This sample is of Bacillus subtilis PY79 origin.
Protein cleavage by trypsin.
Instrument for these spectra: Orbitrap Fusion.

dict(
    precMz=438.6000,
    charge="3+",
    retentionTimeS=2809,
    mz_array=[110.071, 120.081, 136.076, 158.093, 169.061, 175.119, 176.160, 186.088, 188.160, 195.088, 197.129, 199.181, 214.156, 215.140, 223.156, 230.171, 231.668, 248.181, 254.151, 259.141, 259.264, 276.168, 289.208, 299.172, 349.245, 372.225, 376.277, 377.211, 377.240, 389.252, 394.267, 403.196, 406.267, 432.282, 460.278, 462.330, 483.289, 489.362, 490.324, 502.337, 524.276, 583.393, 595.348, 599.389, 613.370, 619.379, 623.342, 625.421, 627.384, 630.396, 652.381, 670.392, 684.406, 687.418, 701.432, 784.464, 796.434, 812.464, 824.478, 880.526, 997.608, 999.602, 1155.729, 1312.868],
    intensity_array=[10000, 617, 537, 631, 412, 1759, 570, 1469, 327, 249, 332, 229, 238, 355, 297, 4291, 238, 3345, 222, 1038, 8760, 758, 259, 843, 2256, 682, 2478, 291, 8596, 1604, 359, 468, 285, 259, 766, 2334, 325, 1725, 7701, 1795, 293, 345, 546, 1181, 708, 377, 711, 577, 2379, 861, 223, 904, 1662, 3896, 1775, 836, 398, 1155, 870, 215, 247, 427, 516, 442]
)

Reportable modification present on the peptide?
Yes. Modification entry: a TMT 6/10/11-plex tag on the N-terminus.

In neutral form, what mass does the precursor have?
1312.778 Da, found by subtracting 1.00728 from the m/z and multiplying the difference by 3.

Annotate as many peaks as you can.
{"175.119": "y1", "276.168": "y2", "389.252": "y3", "502.337": "y4", "630.396": "y5", "687.418": "y6", "824.478": "y7", "377.240": "b1", "490.324": "b2", "627.384": "b3", "684.406": "b4", "812.464": "b5", "158.093": "y1-NH3", "259.141": "y2-NH3", "372.225": "y3-NH3", "613.370": "y5-NH3", "670.392": "y6-NH3", "460.278": "y8-H2O^2+", "349.245": "a1", "462.330": "a2", "599.389": "a3", "784.464": "a5", "186.088": "GQ internal", "195.088": "HG internal", "197.129": "LT-H2O internal", "215.140": "LT internal", "299.172": "GQI internal", "110.071": "imm(H)", "120.081": "imm(F)", "230.171": "intact tag"}

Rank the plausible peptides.
(+229.16)-FIHGQILTR - 0.99

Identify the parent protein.
PTS system fructose-specific EIIB component (levE, P26380), residues 13 to 21.

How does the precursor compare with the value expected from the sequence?
Calculated m/z: 438.6012; error: -2.8 ppm.

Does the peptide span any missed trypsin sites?
Zero missed sites.